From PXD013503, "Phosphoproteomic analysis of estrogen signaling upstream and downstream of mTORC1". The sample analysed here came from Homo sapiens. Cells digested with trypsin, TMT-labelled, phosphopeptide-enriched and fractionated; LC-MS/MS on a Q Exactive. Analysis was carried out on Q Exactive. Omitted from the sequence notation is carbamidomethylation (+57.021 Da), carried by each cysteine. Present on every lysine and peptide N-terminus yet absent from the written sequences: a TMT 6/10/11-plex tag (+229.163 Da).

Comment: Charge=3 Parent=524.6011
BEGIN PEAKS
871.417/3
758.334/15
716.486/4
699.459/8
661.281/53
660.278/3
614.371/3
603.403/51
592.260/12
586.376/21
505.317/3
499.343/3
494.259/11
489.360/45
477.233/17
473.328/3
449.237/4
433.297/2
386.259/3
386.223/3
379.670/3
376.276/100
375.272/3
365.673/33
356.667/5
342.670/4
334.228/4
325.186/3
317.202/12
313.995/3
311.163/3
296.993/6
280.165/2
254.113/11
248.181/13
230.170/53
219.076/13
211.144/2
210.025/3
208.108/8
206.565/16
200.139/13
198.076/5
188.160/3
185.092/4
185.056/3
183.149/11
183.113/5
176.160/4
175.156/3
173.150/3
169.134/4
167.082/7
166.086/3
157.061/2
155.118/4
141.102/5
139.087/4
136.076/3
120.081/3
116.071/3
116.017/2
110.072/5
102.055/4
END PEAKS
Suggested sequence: SCDS(ph)PLNLK - secure, 99%
Modified residues: phosphorylation on S4
Chemical formula: C58[13C]8H113N14[15N]2O23PS
Monoisotopic mass: 1570.7832 Da
Mass error: -1.1 ppm
Intensity explained: 62%
Cleavages seen: 7 of 8
Neutral mass: 1570.781 Da
Residues whose order the peaks leave open: S4-P5
Assignments: y1 = 376.276, b4-H3PO4 = 661.281, tag ion = 230.170, y3 = 603.403, y2 = 489.360, y3-NH3 = 586.376, b2 = 477.233, b5-H3PO4 = 758.334, b3 = 592.260, b1 = 317.202, internal-PL-CO = 183.149, y4-NH3 = 699.459, a2 = 449.237, y4 = 716.486, b6-H3PO4 = 871.417, internal-PLN = 325.186, internal-PL = 211.144